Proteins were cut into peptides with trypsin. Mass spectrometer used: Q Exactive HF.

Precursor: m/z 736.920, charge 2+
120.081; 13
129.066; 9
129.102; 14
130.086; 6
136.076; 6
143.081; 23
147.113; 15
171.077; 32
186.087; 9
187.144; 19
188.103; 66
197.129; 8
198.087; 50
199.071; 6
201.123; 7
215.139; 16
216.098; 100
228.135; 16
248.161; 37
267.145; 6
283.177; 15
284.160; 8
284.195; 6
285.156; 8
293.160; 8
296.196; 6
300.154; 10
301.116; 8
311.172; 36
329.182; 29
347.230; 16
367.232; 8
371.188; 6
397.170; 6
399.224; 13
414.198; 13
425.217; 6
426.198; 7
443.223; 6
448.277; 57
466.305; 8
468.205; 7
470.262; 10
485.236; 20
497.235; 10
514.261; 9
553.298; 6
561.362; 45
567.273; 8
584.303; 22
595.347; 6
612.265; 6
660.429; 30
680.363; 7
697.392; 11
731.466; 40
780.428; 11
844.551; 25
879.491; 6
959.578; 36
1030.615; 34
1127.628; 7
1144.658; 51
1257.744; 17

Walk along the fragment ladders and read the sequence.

The precursor appears at m/z 736.920 with charge 2+; its neutral mass is 1471.825 Da.

y series, C-terminal end first, starting from the mass of water plus a proton (19.018):
y1 147.113: +128.095 = K
y2 248.161: +101.048 = T
y3 347.230: +99.069 = V
y4 448.277: +101.047 = T
y5 561.362: +113.085 = L/I
y6 660.429: +99.067 = V
y7 731.466: +71.037 = A
y8 844.551: +113.085 = L/I
y9 959.578: +115.027 = D
y10 1030.615: +71.037 = A
y11 1144.658: +114.043 = N
y12 1257.744: +113.086 = L/I
What remains between the final y ion and the whole peptide (MH+)? 215.09 = perhaps N + T, or Q + S (order unknown)

b series | from N-terminus | start H+ (1.007):
b2 216.098: +215.091 = perhaps N + T, or Q + S (order unknown)
b3 329.182: +113.084 = L/I
b4 443.223: +114.041 = N
b5 514.261: +71.038 = A

Partial sequence: [215.091]LNADLAVLTVTK. Read L as L or I.

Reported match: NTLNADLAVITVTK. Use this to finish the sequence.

215.091 = NT (calculated 215.091)
Total: 1471.825 Da calculated, 1471.825 Da from the precursor.

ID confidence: 0.99
Peaks accounted for: 216.098: b2, 188.103: a2, 448.277: y4, 1144.658: y11, 198.087: b2-H2O, 561.362: y5, 731.466: y7, 248.161: y2, 311.172: b3-H2O, 959.578: y9, 1030.615: y10, 660.429: y6, 329.182: b3, 844.551: y8, 187.144: int TL-CO, 1257.744: y12, 215.139: int TL, 347.230: y3, 228.135: int LN, 147.113: y1, 129.102: y1-H2O, 414.198: int LNAD, 399.224: int DLAV, 300.154: int ADL, 497.235: b5-NH3, 186.087: int NA, 514.261: b5, 301.116: int NAD, 197.129: int TL-H2O, 426.198: b4-NH3, 201.123: int TV, 1127.628: y11-NH3, 443.223: b4, 199.071: b2-NH3, 371.188: int ADLA, 612.265: b6-NH3, 425.217: b4-H2O, 284.195: int LAV, 130.086: y1-NH3